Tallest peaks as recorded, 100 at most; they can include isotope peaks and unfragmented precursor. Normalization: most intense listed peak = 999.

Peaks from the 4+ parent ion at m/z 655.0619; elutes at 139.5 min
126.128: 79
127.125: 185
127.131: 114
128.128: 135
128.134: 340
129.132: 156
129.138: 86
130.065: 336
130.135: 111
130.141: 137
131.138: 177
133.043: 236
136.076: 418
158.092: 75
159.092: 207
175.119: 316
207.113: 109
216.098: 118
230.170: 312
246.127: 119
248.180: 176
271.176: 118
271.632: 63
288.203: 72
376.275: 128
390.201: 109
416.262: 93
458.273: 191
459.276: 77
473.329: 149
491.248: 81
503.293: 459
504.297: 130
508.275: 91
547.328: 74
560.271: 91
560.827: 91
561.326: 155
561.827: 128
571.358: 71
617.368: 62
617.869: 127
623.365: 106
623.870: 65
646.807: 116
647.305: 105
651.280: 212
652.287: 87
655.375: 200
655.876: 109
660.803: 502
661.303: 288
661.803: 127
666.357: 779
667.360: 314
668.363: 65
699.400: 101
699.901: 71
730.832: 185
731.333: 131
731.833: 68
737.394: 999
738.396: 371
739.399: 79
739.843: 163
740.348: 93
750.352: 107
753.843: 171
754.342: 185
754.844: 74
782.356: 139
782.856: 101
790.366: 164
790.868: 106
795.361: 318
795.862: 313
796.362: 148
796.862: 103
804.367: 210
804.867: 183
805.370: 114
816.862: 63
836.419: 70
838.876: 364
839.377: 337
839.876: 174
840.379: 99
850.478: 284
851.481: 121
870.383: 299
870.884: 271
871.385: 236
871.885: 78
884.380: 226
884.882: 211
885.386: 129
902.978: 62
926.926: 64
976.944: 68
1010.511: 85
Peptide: [TMT6plex]-C[Carbamidomethyl]TC[Carbamidomethyl]VGNGRGEWTC[Carbamidomethyl]IAYSQLR
Posterior probability: 0.99
Other contenders: none
PTMs: a TMT 6/10/11-plex tag on the N-terminus, carbamidomethylation on C1, carbamidomethylation on C3 and carbamidomethylation on C13
Theoretical neutral mass: 2616.2198 Da
Precursor mass error: -0.5 ppm
Bond coverage: 14 of 19
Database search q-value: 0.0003
Protein match: Fibronectin (FN1, P02751)
Location: 496-515
Neutral mass: 2616.218 Da
Labelled peaks:
* 175.12 = y1
* 288.20 = y2
* 416.26 = y3
* 503.29 = y4
* 666.36 = y5
* 737.39 = y6
* 850.48 = y7
* 1010.51 = y8
* 390.20 = b1
* 491.25 = b2
* 651.28 = b3
* 750.35 = b4
* 660.80 = b10^2
* 753.84 = b11^2
* 804.37 = b12^2
* 884.38 = b13^2
* 158.09 = y1-17
* 271.18 = y2-17
* 795.36 = b12-18^2
* 216.10 = int(SQ)
* 133.04 = imm(C(cam))
* 136.08 = imm(Y)
* 159.09 = imm(W)
* 230.17 = cleaved tag
* 126.13 = reporter ion
* 127.13 = reporter ion
* 127.13 = reporter ion
* 128.13 = reporter ion
* 128.13 = reporter ion
* 129.13 = reporter ion
* 129.14 = reporter ion
* 130.14 = reporter ion
* 130.14 = reporter ion
* 131.14 = reporter ion
* 504.30 = y4 iso1
* 652.29 = b3 iso1
* 661.30 = b10^2 iso1
* 661.80 = b10^2 iso2
* 667.36 = y5 iso1
* 668.36 = y5 iso2
* 738.40 = y6 iso1
* 739.40 = y6 iso2
* 754.34 = b11^2 iso1
* 754.84 = b11^2 iso2
* 795.86 = b12-18^2 iso1
* 796.36 = b12-18^2 iso2
* 796.86 = b12-18^2 iso3
* 804.87 = b12^2 iso1
* 805.37 = b12^2 iso2
* 851.48 = y7 iso1
* 884.88 = b13^2 iso1
* 885.39 = b13^2 iso2

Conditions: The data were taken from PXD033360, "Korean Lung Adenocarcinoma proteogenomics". Biological source: Homo sapiens. The sample: material: lung tissue; clinical group: never-smoker lung adenocarcinoma without EGFR or ALK alteration; extract: tryptic peptides, high-pH reversed-phase fraction, global proteome; fraction: 18. Peptides were produced with trypsin as the protease. The instrument was Q Exactive, and the fragmentation method was HCD.